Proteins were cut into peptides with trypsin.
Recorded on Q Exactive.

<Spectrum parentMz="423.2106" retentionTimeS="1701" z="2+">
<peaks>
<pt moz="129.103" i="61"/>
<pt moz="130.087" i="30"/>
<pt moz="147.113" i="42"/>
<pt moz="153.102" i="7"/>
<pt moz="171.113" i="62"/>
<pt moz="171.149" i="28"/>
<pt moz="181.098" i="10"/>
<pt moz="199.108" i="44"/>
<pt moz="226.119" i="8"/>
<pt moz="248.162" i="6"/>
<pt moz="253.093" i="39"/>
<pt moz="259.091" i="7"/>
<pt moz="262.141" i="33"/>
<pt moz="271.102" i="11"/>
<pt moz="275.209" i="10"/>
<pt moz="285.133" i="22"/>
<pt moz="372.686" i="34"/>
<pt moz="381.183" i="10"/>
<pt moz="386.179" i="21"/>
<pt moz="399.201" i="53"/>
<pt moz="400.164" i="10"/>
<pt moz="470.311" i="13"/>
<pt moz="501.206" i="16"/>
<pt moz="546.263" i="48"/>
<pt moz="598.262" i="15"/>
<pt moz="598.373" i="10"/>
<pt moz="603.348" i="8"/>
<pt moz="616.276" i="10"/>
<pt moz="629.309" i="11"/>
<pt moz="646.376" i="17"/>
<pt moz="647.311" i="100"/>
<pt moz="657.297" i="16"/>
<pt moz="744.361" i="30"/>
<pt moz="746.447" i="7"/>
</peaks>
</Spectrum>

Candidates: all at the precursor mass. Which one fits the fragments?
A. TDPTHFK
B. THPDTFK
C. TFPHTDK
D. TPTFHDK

It is D, TPTFHDK. b and y ion matches: 3 for A, 3 for B, 4 for C and 8 for D.

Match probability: 99%
Peak assignments:
y1-H2O: 129.103
y1-NH3: 130.087
y1: 147.113
a2: 171.113
b2-H2O: 181.098
b2: 199.108
internal HD: 253.093
y2: 262.141
internal FH: 285.133
y6^2: 372.686
y3-H2O: 381.183
y3: 399.201
internal FHD: 400.164
internal TFHD: 501.206
y4: 546.263
internal PTFHD: 598.262
y5-H2O: 629.309
y5: 647.311
y6: 744.361